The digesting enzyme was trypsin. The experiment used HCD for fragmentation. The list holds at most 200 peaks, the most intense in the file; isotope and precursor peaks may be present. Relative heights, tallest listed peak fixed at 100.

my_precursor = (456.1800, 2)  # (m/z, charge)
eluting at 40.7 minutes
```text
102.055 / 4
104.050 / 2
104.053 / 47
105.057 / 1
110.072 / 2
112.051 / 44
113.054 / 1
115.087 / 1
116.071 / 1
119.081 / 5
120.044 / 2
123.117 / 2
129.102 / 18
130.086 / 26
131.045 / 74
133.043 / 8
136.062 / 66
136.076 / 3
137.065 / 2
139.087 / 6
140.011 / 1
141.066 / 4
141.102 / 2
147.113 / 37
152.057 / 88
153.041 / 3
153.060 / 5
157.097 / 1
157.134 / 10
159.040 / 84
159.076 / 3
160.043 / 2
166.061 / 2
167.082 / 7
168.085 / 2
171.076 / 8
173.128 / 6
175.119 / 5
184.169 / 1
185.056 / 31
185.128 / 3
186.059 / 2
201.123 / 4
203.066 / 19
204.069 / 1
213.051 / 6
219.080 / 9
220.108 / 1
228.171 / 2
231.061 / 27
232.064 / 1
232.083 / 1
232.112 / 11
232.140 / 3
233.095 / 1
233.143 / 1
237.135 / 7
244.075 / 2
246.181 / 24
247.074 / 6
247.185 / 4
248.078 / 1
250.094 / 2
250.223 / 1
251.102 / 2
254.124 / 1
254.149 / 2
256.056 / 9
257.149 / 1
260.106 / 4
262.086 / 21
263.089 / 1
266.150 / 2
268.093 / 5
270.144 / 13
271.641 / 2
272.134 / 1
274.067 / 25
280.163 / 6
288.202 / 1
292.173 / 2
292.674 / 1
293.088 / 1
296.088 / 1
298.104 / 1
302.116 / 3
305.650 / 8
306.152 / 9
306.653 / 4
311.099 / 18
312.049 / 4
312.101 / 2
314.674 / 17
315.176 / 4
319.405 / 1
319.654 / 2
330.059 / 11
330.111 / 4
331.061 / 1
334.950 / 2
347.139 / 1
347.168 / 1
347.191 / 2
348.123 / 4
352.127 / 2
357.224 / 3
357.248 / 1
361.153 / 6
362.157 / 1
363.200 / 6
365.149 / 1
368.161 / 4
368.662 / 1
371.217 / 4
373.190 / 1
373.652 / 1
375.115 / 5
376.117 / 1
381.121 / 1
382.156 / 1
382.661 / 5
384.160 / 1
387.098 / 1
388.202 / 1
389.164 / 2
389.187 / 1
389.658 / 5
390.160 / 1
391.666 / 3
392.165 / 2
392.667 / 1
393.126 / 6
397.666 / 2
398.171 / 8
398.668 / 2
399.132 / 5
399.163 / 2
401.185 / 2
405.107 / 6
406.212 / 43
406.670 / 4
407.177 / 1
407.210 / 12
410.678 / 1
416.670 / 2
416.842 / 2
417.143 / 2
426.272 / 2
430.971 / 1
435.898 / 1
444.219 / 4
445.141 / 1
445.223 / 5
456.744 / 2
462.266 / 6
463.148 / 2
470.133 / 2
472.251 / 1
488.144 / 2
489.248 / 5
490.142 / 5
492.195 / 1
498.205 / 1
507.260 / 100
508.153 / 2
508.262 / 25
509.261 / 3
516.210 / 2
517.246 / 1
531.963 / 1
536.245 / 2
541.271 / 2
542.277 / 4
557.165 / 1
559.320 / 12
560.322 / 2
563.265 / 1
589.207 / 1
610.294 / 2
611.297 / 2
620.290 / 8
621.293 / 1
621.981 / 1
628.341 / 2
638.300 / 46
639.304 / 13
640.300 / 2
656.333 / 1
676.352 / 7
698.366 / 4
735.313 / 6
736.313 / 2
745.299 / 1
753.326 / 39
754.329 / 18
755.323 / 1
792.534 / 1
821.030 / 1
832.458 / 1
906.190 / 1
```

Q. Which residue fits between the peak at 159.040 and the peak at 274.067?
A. With a residue mass of 115.027, aspartate (D) matches the gap of 115.027.

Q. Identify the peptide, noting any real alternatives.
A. (carb)-DDMTC(cam)VK [90%]

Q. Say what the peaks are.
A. imm M = 104.053; imm M iso1 = 105.057; y1-H2O = 129.102; y1-NH3 = 130.086; a1 = 131.045; imm C(cam) = 133.043; y1 = 147.113; b1 = 159.040; b1 iso1 = 160.043; int. DM-CO = 219.080; y2-H2O = 228.171; int. C(cam)V-CO = 232.112; int. MT = 233.095; int. TC(cam)-H2O = 244.075; y2 = 246.181; int. DM = 247.074; y2 iso1 = 247.185; int. DM iso1 = 248.078; b2-H2O = 256.056; int. C(cam)V = 260.106; int. TC(cam) = 262.086; int. TC(cam) iso1 = 263.089; b2 = 274.067; y5^2 = 319.654; int. DMT-H2O = 330.111; int. DMT = 348.123; int. TC(cam)V = 361.153; int. TC(cam)V iso1 = 362.157; y6-H2O^2 = 368.161; y6-H2O^2 iso1 = 368.662; int. MTC(cam)-H2O = 375.115; int. MTC(cam)-H2O iso1 = 376.117; b3-H2O = 387.098; y3-H2O = 388.202; y3-NH3 = 389.187; int. MTC(cam) = 393.126; b3 = 405.107; y3 = 406.212; b4-H2O = 488.144; y4-H2O = 489.248; int. MTC(cam)V = 492.195; y4 = 507.260; int. DMTC(cam) = 508.153; y4 iso1 = 508.262; y4 iso2 = 509.261; y5-H2O = 620.290; y5-H2O iso1 = 621.293; y5 = 638.300; y5 iso1 = 639.304; y6-H2O = 735.313; y6-H2O iso1 = 736.313; y6 = 753.326; y6 iso1 = 754.329

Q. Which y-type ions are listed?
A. y1, y2, y3, y4, y5 and y6.

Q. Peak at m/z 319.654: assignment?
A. The ion observed at m/z 319.654 is y5^2. It represents the last 5 residues (MTCVK), charge 2+.

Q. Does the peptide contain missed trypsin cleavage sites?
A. Zero missed sites.

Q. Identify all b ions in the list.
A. b1, b2 and b3.